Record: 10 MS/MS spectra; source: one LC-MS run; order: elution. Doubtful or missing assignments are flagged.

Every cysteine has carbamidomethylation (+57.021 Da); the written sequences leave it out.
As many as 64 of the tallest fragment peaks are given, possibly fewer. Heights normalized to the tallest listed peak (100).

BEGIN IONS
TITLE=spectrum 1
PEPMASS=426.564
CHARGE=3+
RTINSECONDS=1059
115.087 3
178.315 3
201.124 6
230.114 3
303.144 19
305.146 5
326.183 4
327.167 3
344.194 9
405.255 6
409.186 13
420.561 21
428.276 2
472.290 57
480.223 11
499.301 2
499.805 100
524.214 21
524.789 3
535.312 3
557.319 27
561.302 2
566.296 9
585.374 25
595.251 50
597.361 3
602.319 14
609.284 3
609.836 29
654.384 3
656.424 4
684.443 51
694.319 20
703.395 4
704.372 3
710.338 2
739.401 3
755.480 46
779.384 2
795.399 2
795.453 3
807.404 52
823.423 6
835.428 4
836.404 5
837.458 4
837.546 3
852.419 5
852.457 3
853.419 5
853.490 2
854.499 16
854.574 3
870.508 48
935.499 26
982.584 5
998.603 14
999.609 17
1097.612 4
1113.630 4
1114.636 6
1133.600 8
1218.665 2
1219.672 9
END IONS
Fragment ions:
b2 230.114
b3 327.167
c3 344.194
z3 409.186
precursor-18^3 420.561
c4 472.290
c9^2 499.805
z4 524.214
y9^2 524.789
c10^2 557.319
c5 585.374
z5 595.251
c6 684.443
z6 694.319
y6 710.338
c7 755.480
z7 807.404
y7 823.423
c8 870.508
z8 935.499
c9 998.603
c9 M+1 999.609
c10 1113.630
z10 1133.600
Match: QTPKIVADKDY
How sure: 99%
Other candidates: none
PTMs: none | Protein match: L-lactate dehydrogenase B chain (LDHB, P07195) | Organism: Homo sapiens | Measured neutral mass: 1276.670 Da

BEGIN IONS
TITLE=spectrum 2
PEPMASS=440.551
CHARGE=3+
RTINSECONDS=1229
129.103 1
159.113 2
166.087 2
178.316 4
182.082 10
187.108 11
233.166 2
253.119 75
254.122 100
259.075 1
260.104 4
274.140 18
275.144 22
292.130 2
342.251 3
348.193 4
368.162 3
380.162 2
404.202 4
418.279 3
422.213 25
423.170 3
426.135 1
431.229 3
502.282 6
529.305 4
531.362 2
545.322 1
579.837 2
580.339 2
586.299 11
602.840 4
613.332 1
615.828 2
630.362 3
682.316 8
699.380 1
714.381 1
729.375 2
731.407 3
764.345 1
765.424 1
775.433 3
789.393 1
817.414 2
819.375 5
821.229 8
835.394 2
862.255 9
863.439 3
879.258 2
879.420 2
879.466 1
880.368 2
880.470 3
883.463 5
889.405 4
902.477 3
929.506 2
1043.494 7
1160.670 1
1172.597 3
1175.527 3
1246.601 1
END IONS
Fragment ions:
y1 166.087
c3 342.251
c4 502.282
c9^2 586.299
z5 682.316
z6 819.375
y6 835.394
c7 883.463
c8 1043.494
z9 1175.527
Match: KVPCHFPCKF
How sure: 90%
Other candidates: none
PTMs: only the fixed ones | Protein match: Polymeric immunoglobulin receptor (PIGR, P01833) | Organism: Homo sapiens | Measured neutral mass: 1318.631 Da

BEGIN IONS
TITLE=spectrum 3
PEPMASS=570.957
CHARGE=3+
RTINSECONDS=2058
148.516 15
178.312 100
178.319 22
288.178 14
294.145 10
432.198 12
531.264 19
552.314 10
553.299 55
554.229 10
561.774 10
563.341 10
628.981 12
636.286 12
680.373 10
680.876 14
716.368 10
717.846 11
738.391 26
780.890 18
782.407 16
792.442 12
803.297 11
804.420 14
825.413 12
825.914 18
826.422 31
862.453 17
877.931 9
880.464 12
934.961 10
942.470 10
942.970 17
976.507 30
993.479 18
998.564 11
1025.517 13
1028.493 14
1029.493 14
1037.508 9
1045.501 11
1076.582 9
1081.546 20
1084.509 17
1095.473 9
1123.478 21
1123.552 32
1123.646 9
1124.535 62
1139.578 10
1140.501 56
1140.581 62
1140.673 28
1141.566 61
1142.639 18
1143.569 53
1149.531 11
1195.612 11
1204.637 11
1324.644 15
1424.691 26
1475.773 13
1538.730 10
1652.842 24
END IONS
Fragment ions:
c2 288.178
c4 563.341
z5 636.286
c11^2 680.876
c12^2 738.391
c7 862.453
c9 1076.582
z10 1149.531
c10 1204.637
z12 1424.691
c12 1475.773
z13 1538.730
Match: RNKFDPSLTQRDSF
How sure: 90%
Other candidates: none
PTMs: none | Protein match: Alpha-2-antiplasmin (SERPINF2, P08697) | Organism: Homo sapiens | Measured neutral mass: 1709.849 Da

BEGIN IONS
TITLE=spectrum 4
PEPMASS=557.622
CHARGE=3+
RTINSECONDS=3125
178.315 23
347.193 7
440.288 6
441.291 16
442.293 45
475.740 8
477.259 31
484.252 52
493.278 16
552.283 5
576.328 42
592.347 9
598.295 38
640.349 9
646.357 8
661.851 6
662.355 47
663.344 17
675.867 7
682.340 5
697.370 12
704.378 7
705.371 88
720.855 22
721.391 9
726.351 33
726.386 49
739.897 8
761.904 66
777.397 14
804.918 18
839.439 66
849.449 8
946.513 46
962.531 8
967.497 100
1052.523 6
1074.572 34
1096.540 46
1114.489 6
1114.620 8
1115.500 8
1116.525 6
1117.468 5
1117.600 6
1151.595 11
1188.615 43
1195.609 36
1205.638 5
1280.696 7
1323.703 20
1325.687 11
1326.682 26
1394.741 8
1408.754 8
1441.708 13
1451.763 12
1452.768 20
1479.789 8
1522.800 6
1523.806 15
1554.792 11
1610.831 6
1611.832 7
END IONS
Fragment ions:
c3 347.193
b8^2 475.740
z5 477.259
c4 484.252
y5 493.278
z6 576.328
y6 592.347
c5 598.295
c11^2 662.355
z12^2 663.344
z7 705.371
z13^2 720.855
y7 721.391
c6 726.351
c13^2 726.386
c14^2 761.904
z14^2 777.397
c7 839.439
y8 849.449
z9 946.513
y9 962.531
c8 967.497
z10 1074.572
c9 1096.540
z11 1188.615
c10 1195.609
c11 1323.703
z12+1 1326.682
c12 1394.741
z13+1 1441.708
c13 1451.763
c13 M+1 1452.768
c14 1522.800
z14+1 1554.792
Match: TLDHNQLQEVKAGAF
How sure: 99%
Other candidates: none
PTMs: none | Protein match: Insulin-like growth factor-binding protein complex acid labile subunit (IGFALS, P35858) | Organism: Homo sapiens | Measured neutral mass: 1669.844 Da

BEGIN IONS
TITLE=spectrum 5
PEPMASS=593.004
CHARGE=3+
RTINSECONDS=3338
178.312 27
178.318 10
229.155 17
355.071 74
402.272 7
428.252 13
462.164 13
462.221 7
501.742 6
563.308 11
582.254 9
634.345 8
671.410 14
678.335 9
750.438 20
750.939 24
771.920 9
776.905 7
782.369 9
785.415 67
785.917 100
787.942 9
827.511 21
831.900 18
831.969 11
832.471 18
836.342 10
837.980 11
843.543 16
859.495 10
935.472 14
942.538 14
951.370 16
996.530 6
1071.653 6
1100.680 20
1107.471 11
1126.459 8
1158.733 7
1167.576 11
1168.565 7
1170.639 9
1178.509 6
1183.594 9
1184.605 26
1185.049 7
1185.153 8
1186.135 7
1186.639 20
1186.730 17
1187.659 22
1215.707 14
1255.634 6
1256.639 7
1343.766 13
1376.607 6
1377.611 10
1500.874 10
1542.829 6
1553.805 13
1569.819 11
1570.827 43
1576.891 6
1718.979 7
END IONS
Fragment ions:
z5 563.308
z6 678.335
c14^2 750.438
c14^2 M+1 750.939
z14^2 787.942
c15^2 831.969
c15^2 M+1 832.471
c8 843.543
z8 935.472
c10 1100.680
c11 1215.707
c13 1343.766
Match: SVVITGLRKEDAGRYL
How sure: 90%
Other candidates: none
PTMs: none | Protein match: Polymeric immunoglobulin receptor (PIGR, P01833) | Organism: Homo sapiens | Measured neutral mass: 1775.990 Da

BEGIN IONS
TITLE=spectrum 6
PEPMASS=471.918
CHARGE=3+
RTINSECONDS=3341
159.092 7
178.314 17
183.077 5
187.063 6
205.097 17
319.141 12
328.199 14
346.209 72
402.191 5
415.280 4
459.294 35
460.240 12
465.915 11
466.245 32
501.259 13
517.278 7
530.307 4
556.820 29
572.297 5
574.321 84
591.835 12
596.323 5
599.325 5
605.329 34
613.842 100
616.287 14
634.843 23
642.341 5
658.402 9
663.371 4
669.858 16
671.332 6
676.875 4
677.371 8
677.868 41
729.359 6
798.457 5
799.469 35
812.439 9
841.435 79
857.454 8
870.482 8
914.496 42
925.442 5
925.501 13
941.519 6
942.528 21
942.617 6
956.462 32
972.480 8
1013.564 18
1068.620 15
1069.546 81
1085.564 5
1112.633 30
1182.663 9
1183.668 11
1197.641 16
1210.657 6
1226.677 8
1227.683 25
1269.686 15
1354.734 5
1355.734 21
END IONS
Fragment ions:
imm W 159.092
b2-18 183.077
y1 205.097
y2 319.141
c3 346.209
z3 402.191
c4 459.294
precursor-18^3 465.915
precursor-17^3 466.245
z4 501.259
y4 517.278
c10^2 556.820
c5 574.321
b11-18^2 596.323
z10^2 599.325
b11^2 605.329
c11^2 613.842
z5 616.287
z11^2 634.843
y6 729.359
c7-1 798.457
c7 799.469
z7 841.435
y7 857.454
c8 914.496
z8 956.462
y8 972.480
c9 1013.564
z9 1069.546
y9 1085.564
c10 1112.633
z10 1197.641
c11 1226.677
z11+1 1269.686
Match: EAKLDKPDVVNW
How sure: 99%
Other candidates: none
PTMs: none | Protein match: Phosphatidylcholine-sterol acyltransferase (LCAT, P04180) | Organism: Homo sapiens | Measured neutral mass: 1412.732 Da

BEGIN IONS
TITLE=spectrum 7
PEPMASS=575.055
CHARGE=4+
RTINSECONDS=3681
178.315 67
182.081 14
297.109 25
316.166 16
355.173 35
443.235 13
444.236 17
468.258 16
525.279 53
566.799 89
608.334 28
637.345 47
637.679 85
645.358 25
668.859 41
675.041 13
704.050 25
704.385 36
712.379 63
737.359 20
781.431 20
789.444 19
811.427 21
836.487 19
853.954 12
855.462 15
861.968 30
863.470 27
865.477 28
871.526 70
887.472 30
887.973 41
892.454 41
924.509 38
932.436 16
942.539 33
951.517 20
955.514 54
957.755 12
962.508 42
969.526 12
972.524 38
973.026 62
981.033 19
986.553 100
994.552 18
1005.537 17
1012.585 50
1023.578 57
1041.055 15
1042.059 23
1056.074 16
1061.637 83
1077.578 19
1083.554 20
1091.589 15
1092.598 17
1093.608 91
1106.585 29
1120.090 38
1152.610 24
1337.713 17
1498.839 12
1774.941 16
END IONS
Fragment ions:
c3 355.173
c4 468.258
c5 525.279
c11^2 608.334
c17^3 637.345
c17^3 M+1 637.679
z11^2 668.859
c18^3 675.041
c19^3 704.050
c19^3 M+1 704.385
c7 737.359
z13^2 781.431
y13^2 789.444
z15^2 887.472
z15^2 M+1 887.973
c17^2 955.514
c9 962.508
z17^2 972.524
z17^2 M+1 973.026
z18^2 1041.055
z9 1083.554
z11+1 1337.713
z15+1 1774.941
Match: EAHLGDPKPRPLPACPRLSW
How sure: 99%
Other candidates: none
PTMs: only the fixed ones | Protein match: Membrane-bound transcription factor site-1 protease (MBTPS1, Q14703) | Organism: Homo sapiens | Measured neutral mass: 2296.191 Da

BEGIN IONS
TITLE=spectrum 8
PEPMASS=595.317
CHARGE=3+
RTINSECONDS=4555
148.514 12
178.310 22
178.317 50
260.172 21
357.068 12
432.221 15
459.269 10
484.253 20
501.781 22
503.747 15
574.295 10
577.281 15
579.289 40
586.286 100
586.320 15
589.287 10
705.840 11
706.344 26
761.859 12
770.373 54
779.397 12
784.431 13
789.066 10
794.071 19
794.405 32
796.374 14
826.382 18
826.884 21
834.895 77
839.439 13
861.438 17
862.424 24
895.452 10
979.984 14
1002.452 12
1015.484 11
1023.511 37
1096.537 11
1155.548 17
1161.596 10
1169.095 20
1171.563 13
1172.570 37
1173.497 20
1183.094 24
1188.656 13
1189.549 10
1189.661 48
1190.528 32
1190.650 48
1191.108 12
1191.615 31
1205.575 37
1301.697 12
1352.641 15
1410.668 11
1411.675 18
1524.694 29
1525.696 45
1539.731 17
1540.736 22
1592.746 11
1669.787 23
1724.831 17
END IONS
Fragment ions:
c4 484.253
c7 839.439
c9 1096.537
z11+1 1188.656
z12 1301.697
Match: TLDHNQLQEVKAGAFL
How sure: 60%
Other candidates: another sequence or form (40%)
Measured neutral mass: 1782.929 Da

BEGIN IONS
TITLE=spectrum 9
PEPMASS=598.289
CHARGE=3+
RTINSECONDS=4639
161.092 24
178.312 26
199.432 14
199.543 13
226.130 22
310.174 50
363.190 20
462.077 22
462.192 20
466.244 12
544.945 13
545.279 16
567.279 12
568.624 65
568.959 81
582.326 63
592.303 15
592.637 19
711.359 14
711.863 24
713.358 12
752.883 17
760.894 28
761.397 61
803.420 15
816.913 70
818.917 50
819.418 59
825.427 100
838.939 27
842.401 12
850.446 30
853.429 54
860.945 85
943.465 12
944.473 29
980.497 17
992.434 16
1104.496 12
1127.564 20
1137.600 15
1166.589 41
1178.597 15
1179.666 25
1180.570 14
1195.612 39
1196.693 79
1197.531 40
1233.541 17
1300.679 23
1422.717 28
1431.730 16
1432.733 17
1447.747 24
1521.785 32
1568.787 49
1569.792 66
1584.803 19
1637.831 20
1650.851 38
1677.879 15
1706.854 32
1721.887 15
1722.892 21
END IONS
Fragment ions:
c7 713.358
y7-18 803.420
c8 842.401
c10 1104.496
c11 1233.541
Match: HLPSSSSEFDERIAAF
How sure: 85%
Other candidates: another sequence or form (15%)
PTMs: none | Protein match: Protein HEG homolog 1 (HEG1, Q9ULI3) | Organism: Homo sapiens | Measured neutral mass: 1791.845 Da

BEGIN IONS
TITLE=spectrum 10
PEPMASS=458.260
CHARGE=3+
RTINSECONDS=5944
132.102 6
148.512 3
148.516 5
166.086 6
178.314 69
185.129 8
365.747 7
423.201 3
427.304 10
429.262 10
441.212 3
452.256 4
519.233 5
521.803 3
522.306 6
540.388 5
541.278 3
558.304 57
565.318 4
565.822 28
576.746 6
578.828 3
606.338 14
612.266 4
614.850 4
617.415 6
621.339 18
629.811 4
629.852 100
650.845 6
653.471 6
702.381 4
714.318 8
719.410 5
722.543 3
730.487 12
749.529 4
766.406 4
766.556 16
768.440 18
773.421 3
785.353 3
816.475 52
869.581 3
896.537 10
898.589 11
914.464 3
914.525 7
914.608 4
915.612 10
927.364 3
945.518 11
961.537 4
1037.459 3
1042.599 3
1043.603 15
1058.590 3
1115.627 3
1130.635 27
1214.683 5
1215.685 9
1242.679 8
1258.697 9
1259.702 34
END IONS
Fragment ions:
y1 132.102
c3 429.262
precursor-18^3 452.256
c8^2 522.306
b4 541.278
c4 558.304
c9^2 565.822
z5 606.338
b10^2 621.339
c10^2 629.852
y6-17 702.381
y6 719.410
c6 768.440
z7 816.475
c7 896.537
z8 945.518
y8 961.537
c8-1 1042.599
c8 1043.603
y9 1058.590
c9 1130.635
c10 1258.697
Match: KWPELPKFSQL
How sure: 99%
Other candidates: none
PTMs: none | Protein match: Retinoid-inducible serine carboxypeptidase (SCPEP1, Q9HB40) | Organism: Homo sapiens | Measured neutral mass: 1371.758 Da

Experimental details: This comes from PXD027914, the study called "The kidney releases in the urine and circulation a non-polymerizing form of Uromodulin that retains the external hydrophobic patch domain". The biological material was derived from Homo sapiens. Recorded for this sample: method: Orbitrap Fusion Lumos, chymotrypsin digest, EThcD. Protease used: chymotrypsin. Fragmentation: EThcD.